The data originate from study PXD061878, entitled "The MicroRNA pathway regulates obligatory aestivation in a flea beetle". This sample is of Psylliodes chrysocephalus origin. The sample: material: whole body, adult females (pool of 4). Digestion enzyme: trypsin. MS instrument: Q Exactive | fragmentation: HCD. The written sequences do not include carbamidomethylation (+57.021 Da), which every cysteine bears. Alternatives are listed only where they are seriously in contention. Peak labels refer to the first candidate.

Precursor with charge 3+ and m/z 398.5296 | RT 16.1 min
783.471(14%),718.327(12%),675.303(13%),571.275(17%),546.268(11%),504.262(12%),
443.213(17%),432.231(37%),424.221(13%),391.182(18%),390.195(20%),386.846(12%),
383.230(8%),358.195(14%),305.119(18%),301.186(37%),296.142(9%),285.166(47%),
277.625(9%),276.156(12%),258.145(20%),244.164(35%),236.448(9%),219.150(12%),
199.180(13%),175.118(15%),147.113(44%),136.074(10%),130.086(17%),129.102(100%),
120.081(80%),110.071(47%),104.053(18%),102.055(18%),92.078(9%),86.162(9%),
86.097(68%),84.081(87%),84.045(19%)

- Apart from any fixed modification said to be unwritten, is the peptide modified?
  No, nothing to report.

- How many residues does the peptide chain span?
  Number of residues: 10.

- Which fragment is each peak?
  147.113 -> y1 +K, 244.164 -> y2 +P, 301.186 -> y3 +G, 546.268 -> y5 +NM, 675.303 -> y6 +E, 285.166 -> b2 +RQ, 432.231 -> b3 +F, 129.102 -> y1-18, 130.086 -> y1-17, 84.045 -> E-18 immonium, 84.081 -> K-17 immonium, 102.055 -> E immonium, 104.053 -> M immonium, 120.081 -> F immonium

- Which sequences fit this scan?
  RQFSENMGPK
Conf.: firm, 99%
Close rivals: none

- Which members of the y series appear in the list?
  y1, y2, y3, y5 and y6.

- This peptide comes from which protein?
  Uncharacterized protein (PSYICH_LOCUS10994, A0A9P0D3R4), residues 478 to 487.

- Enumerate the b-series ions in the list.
  b2 and b3.